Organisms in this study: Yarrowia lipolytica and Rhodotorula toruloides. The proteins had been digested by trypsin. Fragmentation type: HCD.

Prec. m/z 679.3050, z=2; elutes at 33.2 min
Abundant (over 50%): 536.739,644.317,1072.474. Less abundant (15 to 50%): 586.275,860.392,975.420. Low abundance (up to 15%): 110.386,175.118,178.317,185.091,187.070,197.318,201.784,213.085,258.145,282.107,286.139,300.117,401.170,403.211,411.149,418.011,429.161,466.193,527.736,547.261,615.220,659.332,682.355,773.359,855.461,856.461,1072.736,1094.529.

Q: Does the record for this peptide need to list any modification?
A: Modifications to report: none.

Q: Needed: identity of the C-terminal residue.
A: R = arginine.

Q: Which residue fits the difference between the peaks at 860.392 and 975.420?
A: The spacing comes out at 115.028. That corresponds to aspartate (D), residue mass 115.027.

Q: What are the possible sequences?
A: ADVPDSEPGSPMR 99%

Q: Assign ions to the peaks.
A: 175.118 y1, 185.091 SP internal, 187.070 b2, 213.085 PD internal, 258.145 a3, 282.107 PDS-H2O internal, 286.139 b3, 300.117 PDS internal, 403.211 y3, 429.161 PDSE internal, 527.736 y10-H2O^2+, 536.739 y10^2+, 547.261 y5, 586.275 y11^2+, 644.317 y6, 773.359 y7, 860.392 y8, 975.420 y9, 1072.474 y10

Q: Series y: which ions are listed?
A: y1, y3, y5, y6, y7, y8, y9, y10 and y11.

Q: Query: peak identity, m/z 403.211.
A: The signal at m/z 403.211 corresponds to y3, namely the last 3 residues (PMR), charge 1+.